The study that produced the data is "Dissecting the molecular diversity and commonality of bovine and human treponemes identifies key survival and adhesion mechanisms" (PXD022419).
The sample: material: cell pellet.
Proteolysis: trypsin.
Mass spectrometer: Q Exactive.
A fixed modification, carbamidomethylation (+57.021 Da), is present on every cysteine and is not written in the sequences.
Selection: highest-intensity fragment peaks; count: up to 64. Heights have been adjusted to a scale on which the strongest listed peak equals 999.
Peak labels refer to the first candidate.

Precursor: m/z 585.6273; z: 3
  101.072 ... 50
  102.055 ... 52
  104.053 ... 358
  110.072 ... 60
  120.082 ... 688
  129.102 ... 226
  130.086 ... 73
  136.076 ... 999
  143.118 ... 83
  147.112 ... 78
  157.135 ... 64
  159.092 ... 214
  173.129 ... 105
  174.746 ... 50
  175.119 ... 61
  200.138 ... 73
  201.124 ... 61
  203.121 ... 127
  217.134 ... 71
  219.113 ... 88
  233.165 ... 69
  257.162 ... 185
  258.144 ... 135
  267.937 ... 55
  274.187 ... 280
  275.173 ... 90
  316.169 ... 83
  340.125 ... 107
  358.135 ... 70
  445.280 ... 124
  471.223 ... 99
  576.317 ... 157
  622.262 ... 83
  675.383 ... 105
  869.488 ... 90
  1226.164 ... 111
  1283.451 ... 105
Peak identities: 101.07 imm. Q, 102.06 a1, 104.05 imm. M, 120.08 imm. F, 129.10 y1-H2O, 130.09 y1-NH3, 136.08 imm. Y, 147.11 y1, 219.11 int(FA), 257.16 y2-H2O, 258.14 y2-NH3, 275.17 y2, 340.13 b3-H2O, 358.14 b3, 445.28 y4, 471.22 b4, 576.32 y5, 675.38 y6
Interpretation: ENNLPFAYMVMGIQK (prob. 0.99)
Chemical formula: C79H123N19O22S2
Mass error: +3.9 ppm
Matched intensity: 67%
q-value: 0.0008
Protein match: Formimidoylglutamase (hutG, A0AAE6M9M9)
Measured neutral mass: 1753.860 Da